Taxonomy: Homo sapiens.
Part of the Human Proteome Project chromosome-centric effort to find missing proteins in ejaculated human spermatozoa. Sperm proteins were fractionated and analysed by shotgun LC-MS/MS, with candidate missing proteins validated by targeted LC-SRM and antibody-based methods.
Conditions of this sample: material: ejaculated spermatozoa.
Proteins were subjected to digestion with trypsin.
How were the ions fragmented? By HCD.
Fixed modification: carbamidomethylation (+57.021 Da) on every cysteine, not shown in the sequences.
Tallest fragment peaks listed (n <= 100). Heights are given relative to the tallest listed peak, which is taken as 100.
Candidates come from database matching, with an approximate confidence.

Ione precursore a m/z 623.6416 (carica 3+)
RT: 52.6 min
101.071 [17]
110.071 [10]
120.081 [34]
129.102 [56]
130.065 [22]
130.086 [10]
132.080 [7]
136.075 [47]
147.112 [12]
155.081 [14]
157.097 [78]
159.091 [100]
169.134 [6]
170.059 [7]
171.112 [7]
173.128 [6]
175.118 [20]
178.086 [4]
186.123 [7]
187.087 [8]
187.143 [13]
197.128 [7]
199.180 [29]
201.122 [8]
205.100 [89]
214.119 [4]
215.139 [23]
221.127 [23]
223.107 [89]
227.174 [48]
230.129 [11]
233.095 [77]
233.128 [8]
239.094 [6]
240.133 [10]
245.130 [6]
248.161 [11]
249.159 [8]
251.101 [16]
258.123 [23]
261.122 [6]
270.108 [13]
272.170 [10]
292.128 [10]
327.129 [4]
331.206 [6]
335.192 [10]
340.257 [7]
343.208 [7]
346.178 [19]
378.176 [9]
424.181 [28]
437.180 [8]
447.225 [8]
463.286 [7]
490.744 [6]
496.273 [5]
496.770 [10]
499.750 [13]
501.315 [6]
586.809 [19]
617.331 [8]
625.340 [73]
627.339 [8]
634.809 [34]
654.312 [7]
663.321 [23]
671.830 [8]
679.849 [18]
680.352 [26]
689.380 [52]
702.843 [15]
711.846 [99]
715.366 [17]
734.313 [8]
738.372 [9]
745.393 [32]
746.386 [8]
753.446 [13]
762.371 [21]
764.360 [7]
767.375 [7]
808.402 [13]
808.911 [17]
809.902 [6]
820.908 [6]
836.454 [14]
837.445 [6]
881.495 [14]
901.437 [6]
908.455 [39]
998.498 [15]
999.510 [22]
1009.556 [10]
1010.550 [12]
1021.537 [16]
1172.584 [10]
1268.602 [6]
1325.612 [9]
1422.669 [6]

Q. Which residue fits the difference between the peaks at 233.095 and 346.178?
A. The residue mass of leucine or isoleucine (L/I) is 113.084, which matches the gap of 113.083.

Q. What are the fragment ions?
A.
147.11,y1
248.16,y2
335.19,y3
463.29,y4
689.38,y6
836.45,y7
999.51,y8
1268.60,y11
634.81,y11^2
663.32,y12^2
711.85,y13^2
762.37,y14^2
233.10,b2
346.18,b3
447.23,b4
129.10,y1-H2O
130.09,y1-NH3
654.31,y12-H2O^2
702.84,y13-H2O^2
809.90,y15-H2O^2
205.10,a2
270.11,int PGD
327.13,int GPGD
424.18,int PGPGD
120.08,imm F
136.08,imm Y

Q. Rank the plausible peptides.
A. {"TMLTPGPGDYFPEKSTK": "99%"}

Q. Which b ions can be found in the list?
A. b2, b3 and b4.

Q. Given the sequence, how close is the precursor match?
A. That is an error of +0.2 ppm, since the calculated m/z is 623.6415.

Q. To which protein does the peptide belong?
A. Ciliary microtubule associated protein 1A (CIMAP1A, Q96PU9), residues 97 to 113.

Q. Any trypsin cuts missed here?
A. The chain stayed uncut after K14, which makes 1.